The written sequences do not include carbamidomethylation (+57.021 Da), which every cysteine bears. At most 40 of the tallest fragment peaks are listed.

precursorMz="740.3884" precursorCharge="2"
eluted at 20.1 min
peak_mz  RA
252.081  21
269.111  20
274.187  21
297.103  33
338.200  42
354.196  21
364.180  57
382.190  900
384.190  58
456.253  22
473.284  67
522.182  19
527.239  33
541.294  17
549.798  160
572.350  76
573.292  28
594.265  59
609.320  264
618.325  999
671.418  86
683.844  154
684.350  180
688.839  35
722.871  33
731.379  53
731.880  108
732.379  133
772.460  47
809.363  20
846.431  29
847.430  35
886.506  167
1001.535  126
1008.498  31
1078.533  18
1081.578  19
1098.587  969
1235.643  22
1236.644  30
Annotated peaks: 618.325 -> y(11)^2, 1098.587 -> y(10), 382.190 -> b(3), 609.320 -> y(11)-H2O^2, 684.350 -> y(12)^2+i, 886.506 -> y(8), 549.798 -> y(10)^2, 683.844 -> y(12)^2, 732.379 -> p-NH3^2+i, 1001.535 -> y(9), 731.880 -> p-NH3^2, 671.418 -> y(6), 572.350 -> y(5), 473.284 -> y(4), 594.265 -> b(5), 364.180 -> b(3)-H2O, 731.379 -> p-H2O^2, 772.460 -> y(7), 1236.644 -> y(11)+i, 1235.643 -> y(11), 456.253 -> y(4)-NH3, 274.187 -> y(2), 354.196 -> a(3), 809.363 -> b(7), 1078.533 -> b(10)
Possible sequences:
1. IMHPDNTVVAQVR: 99%
Modified residues: none; Calculated mass: 1478.7664 Da; Mass error: -2.8 ppm

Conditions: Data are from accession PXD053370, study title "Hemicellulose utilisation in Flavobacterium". Sampled organism(s): Flavobacterium sp. F52. The sample: strain: DSM2064 (UW101); material: whole cells; medium: minimal A medium with glucose. Cleavage enzyme: trypsin. Acquired on Orbitrap Fusion.